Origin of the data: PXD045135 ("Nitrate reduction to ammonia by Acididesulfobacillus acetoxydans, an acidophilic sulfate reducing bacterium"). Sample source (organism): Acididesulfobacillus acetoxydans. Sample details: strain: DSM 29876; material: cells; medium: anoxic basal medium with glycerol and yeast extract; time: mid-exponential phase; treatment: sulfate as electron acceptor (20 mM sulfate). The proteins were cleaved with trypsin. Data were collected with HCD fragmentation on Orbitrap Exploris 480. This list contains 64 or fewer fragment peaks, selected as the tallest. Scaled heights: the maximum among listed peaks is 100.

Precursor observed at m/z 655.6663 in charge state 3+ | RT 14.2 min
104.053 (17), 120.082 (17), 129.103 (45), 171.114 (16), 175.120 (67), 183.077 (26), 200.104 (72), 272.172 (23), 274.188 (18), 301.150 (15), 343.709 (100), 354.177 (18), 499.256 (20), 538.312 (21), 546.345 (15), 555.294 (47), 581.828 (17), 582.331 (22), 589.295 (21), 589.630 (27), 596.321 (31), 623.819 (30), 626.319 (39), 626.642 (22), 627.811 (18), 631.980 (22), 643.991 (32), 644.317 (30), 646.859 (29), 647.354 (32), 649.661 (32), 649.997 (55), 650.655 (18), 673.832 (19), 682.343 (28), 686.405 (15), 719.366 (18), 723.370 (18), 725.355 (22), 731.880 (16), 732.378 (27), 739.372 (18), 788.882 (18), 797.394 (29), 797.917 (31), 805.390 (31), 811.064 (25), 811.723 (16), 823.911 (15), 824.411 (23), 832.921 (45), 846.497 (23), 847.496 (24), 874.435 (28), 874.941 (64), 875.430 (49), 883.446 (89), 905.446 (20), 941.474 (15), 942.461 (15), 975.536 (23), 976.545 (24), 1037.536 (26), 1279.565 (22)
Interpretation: AQTAMVGDRSFDVQGARR
Estimated probability: 90%
Elemental formula: C80H133N29O27S | Precursor error: +6.3 ppm | Intensity explained: 53% | Bonds covered: 9 of 17 | Protein match: 5'-nucleotidase (DEACI_2595, A0A8S0XY23) | Order not fixed by the main ion series: G7-D8, R9-D12, V13-R17
Fragment annotation:
104.053,M immonium
120.082,F immonium
175.120,y1
183.077,b2-NH3
200.104,b2
301.150,b3
343.709,y6++
354.177,b4-H2O
589.295,y16+++
589.630,y16+++ M+1
596.321,y10++
631.980,y17+++
649.661,precursor-H2O+++
649.997,precursor-NH3+++
673.832,y12-NH3++
682.343,y12++
686.405,y6
723.370,y13-NH3++
731.880,y13++
732.378,y13++ M+1
788.882,y14-NH3++
797.394,y14++
823.911,y15-H2O++
824.411,y15-NH3++
832.921,y15++
874.435,y16-H2O++
874.941,y16-NH3++
883.446,y16++
1279.565,b12